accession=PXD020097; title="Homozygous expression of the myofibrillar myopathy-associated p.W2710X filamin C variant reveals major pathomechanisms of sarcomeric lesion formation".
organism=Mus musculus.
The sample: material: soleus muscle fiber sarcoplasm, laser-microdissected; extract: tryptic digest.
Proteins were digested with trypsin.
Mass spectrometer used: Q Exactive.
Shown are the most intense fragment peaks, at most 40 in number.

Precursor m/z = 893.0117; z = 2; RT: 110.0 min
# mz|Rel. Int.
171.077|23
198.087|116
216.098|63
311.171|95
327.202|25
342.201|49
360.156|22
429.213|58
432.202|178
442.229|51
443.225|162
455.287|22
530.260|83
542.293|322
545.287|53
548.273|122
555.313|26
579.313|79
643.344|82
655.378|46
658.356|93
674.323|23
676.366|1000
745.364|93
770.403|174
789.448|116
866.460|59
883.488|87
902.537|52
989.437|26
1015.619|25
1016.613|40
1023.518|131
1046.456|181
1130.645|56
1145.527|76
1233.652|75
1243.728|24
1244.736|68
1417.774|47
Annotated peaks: 579.31 [y5] | 676.37 [y6] | 789.45 [y7] | 902.54 [y8] | 1015.62 [y9] | 1130.65 [y10] | 1243.73 [y11] | 216.10 [b2] | 443.23 [b4] | 542.29 [b5] | 655.38 [b6] | 770.40 [b7] | 883.49 [b8] | 658.36 [y6-H2O] | 198.09 [b2-H2O] | 311.17 [b3-H2O] | 866.46 [b8-NH3] | 327.20 [int(INV)] | 342.20 [int(LDL)] | 429.21 [int(PPSF)] | 442.23 [int(NVLD)] | 455.29 [int(LDLI)] | 530.26 [int(PPSFT)]
Hits:
* [+57.0215]-ASINVLDLIIPPSFTK, fair, 75%